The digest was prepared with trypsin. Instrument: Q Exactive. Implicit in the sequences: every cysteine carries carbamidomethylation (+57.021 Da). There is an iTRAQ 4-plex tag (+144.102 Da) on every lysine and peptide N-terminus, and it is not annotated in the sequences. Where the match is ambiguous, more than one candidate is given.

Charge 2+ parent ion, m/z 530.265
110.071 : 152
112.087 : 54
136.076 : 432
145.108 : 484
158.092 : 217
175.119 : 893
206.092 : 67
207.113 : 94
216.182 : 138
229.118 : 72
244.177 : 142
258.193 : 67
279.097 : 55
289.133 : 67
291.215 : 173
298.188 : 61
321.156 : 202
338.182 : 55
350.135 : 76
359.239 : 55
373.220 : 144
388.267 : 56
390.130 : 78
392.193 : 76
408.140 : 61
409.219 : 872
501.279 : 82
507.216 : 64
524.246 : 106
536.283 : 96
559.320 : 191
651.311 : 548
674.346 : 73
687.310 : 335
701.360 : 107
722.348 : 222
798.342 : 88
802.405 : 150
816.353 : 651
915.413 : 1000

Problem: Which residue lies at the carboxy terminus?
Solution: R (arginine).

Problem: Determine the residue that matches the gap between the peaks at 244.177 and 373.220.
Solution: The residue mass of glutamate (E) is 129.043, which matches the gap of 129.043.

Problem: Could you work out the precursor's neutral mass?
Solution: The value is 1058.515 Da, the product of (m/z − 1.00728) and 2.

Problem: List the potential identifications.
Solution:
  VEYDAYR, 99%

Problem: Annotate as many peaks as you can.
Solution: 112.087 imm R-NH3, 136.076 imm Y, 145.108 cleaved tag, 158.092 y1-NH3+, 175.119 y1+, 216.182 a1+, 244.177 b1+, 279.097 YD internal, 321.156 y2-NH3+, 338.182 y2+, 350.135 YDA internal, 373.220 b2+, 390.130 EYD-H2O internal, 392.193 y3-NH3+, 408.140 EYD internal, 409.219 y3+, 507.216 y4-NH3+, 524.246 y4+, 536.283 b3+, 651.311 b4+, 687.310 y5+, 722.348 b5+, 798.342 y6-H2O+, 816.353 y6+